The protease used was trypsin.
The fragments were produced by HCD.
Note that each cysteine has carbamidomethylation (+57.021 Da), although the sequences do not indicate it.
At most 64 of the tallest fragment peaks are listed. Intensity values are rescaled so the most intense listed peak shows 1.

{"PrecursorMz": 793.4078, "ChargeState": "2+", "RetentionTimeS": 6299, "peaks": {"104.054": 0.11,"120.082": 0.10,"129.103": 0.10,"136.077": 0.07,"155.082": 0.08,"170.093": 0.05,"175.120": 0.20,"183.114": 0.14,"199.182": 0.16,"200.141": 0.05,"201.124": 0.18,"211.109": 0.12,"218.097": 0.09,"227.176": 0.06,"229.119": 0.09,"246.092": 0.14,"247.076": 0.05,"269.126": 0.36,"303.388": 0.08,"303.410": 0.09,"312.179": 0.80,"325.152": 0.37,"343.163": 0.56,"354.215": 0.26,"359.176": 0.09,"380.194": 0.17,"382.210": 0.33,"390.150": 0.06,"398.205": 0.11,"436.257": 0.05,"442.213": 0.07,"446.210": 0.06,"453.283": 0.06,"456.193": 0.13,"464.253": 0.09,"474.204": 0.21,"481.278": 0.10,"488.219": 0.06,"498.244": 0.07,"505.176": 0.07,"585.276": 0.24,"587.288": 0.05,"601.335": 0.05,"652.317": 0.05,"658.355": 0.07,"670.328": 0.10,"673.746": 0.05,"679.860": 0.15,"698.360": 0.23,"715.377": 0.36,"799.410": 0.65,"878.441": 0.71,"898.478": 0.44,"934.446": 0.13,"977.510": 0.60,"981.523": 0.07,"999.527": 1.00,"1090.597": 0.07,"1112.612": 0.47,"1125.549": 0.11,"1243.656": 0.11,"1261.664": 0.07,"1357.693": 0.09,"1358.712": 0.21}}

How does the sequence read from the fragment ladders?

A precursor at m/z 793.4078 with charge 2+ means a neutral mass of 1584.801 Da.

The y ladder begins at 19.018 (water plus a proton) and is read from the C-terminus:
y1 175.120: +156.102 = R
y2 312.179: +137.059 = H
y 498.244: +186.065 = possibly W, or A + D, or E + G
y 585.276: +87.032 = S
y 698.360: +113.084 = L/I
y 799.410: +101.050 = T
y 898.478: +99.068 = V
y 999.527: +101.049 = T
y 1112.612: +113.085 = L/I
y 1243.656: +131.044 = M
y 1357.693: +114.037 = N
Gap between the last y ion and the whole peptide (MH+): 228.12 = possibly D + L/I, or E + V

b-ion series, N-terminus onward, starting at 1.007 (a proton):
b2 229.119: +228.112 = possibly D + L/I, or E + V, or M + P
b3 343.163: +114.044 = N
b4 474.204: +131.041 = M
b5 587.288: +113.084 = L/I

These singly charged ions give only part of the sequence: [228.112]NMLTVTLS[186.065]HR. L stands for leucine or isoleucine, which have the same mass.

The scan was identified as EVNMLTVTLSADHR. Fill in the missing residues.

EV weighs 228.111, for the gap of 228.112.
AD weighs 186.064, for the gap of 186.065.
Peptide mass: 1584.793 Da (calculated).

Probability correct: 0.99
Peaks accounted for:
175.120 → y(1) +R
312.179 → y(2) +H
498.244 → y(4) +AD
585.276 → y(5) +S
698.360 → y(6) +L
799.410 → y(7) +T
898.478 → y(8) +V
999.527 → y(9) +T
1112.612 → y(10) +L
1243.656 → y(11) +M
1357.693 → y(12) +N
229.119 → b(2) +EV
343.163 → b(3) +N
474.204 → b(4) +M
587.288 → b(5) +L
981.523 → y(9)-H2O
211.109 → b(2)-H2O
325.152 → b(3)-H2O
456.193 → b(4)-H2O
670.328 → b(6)-H2O
201.124 → a(2)
446.210 → a(4)
218.097 → int. NM-CO
246.092 → int. NM
359.176 → int. NML
104.054 → M immonium